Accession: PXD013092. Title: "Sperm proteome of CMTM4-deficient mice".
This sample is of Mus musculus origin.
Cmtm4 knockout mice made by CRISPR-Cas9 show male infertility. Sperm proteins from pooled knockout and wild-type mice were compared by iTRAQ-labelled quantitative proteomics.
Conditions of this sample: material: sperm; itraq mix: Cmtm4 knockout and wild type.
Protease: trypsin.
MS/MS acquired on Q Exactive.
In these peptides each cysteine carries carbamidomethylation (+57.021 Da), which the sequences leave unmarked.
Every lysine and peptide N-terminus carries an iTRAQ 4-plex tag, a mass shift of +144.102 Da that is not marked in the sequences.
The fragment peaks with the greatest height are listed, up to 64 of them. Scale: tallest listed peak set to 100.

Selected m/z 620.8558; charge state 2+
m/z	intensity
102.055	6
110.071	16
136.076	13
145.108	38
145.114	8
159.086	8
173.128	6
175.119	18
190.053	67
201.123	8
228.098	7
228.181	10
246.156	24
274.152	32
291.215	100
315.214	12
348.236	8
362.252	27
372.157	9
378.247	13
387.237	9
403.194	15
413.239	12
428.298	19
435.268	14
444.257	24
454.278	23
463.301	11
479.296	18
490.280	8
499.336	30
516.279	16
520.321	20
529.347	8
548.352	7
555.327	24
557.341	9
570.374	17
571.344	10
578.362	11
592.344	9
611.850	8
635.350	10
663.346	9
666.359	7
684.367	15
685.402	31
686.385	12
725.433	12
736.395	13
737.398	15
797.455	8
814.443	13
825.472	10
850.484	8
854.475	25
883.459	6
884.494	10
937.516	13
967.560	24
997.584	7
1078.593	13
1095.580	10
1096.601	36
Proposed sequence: ELGIETYK, probability 98%
PTMs: only the fixed ones | Formula: C51[13C]6H93N11[15N]2O17 | Cleavages seen: 7 of 7
What each peak is: y1 = 291.22, cleaved tag = 145.11, b1 = 274.15, y6 = 854.48, a1 = 246.16, y7 = 967.56, y3 = 555.33, b3 = 444.26, y2 = 454.28, y4 = 684.37, imm Y = 136.08, int LGIE = 413.24, b5 = 686.39, b4 = 557.34, b2 = 387.24, prec-H2O^2+ = 611.85, a4 = 529.35, y5 = 797.46, y4-H2O = 666.36, imm E = 102.06